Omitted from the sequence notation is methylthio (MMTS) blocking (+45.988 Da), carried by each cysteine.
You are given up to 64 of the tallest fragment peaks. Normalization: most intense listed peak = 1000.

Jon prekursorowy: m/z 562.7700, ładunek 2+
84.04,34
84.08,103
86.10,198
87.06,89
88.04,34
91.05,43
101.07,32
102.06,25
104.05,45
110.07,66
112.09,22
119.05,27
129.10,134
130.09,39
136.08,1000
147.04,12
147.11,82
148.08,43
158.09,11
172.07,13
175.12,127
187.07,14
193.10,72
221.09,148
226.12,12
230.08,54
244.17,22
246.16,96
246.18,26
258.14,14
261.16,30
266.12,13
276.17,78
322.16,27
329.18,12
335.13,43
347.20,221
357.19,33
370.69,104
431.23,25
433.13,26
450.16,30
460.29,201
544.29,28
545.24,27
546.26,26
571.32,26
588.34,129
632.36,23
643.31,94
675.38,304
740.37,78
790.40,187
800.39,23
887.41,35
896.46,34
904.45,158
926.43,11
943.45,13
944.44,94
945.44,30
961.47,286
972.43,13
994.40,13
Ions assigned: 175.12 y1 +R, 276.17 y2 +T, 347.20 y3 +A, 460.29 y4 +L, 588.34 y5 +Q, 675.38 y6 +S, 790.40 y7 +D, 904.45 y8 +N, 961.47 y9 +G, 221.09 b2 +YG, 335.13 b3 +N, 450.16 b4 +D, 158.09 y1-NH3, 571.32 y5-NH3, 329.18 y6-H2O^2, 887.41 y8-NH3, 943.45 y9-H2O, 944.44 y9-NH3, 433.13 b4-NH3, 193.10 a2, 172.07 int GN, 230.08 int ND, 84.04 immonium Q-NH3, 86.10 immonium L/I, 87.06 immonium N, 88.04 immonium D, 101.07 immonium Q, 112.09 immonium R-NH3, 136.08 immonium Y
Sequence: YGNDSQLATR - confident
PTMs: none | Molecular formula: C46H73N15O18 | Share of listed intensity explained: 72% | Cleavages seen: 9 of 9 | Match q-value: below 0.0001 | Organism: Saccharomyces cerevisiae

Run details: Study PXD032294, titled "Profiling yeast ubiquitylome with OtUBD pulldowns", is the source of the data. Taxon: Saccharomyces cerevisiae. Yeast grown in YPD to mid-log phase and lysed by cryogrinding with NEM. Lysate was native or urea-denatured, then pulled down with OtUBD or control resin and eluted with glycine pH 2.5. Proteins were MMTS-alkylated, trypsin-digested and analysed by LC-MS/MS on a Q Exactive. The protease used was trypsin. MS/MS acquired on Q Exactive.